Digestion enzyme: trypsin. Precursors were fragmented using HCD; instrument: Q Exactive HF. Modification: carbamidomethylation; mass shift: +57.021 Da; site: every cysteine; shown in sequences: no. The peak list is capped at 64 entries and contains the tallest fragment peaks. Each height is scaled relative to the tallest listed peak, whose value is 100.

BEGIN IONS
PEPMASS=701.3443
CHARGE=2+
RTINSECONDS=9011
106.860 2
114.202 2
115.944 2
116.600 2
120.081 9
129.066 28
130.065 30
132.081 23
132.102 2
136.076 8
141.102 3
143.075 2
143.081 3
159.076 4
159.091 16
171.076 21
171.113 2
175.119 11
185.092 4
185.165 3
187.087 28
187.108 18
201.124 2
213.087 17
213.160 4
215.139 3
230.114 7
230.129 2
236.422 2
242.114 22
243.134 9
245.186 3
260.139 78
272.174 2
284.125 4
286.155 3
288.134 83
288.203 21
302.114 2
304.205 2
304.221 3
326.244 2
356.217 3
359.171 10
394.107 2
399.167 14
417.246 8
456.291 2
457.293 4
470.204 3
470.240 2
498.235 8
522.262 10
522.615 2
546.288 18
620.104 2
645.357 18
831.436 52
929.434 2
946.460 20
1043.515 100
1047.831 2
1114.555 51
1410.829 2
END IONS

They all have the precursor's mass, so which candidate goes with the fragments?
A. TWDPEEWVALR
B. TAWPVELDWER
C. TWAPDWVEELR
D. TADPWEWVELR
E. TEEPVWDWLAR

C, namely TWAPDWVEELR.

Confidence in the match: secure, 99%
Explained peaks: W immonium = 159.091; y1 = 175.119; internal-PD-CO = 185.092; internal-PD = 213.087; internal-EL-CO = 215.139; internal-EL = 243.134; a2 = 260.139; internal-APD = 284.125; internal-WV = 286.155; b2 = 288.134; y2 = 288.203; internal-DW = 302.114; b3 = 359.171; internal-PDW = 399.167; y3 = 417.246; internal-WAPD = 470.204; internal-PDWV = 498.235; y8 2+ = 522.262; y4 = 546.288; y5 = 645.357; y6 = 831.436; y7-NH3 = 929.434; y7 = 946.460; y8 = 1043.515; y9 = 1114.555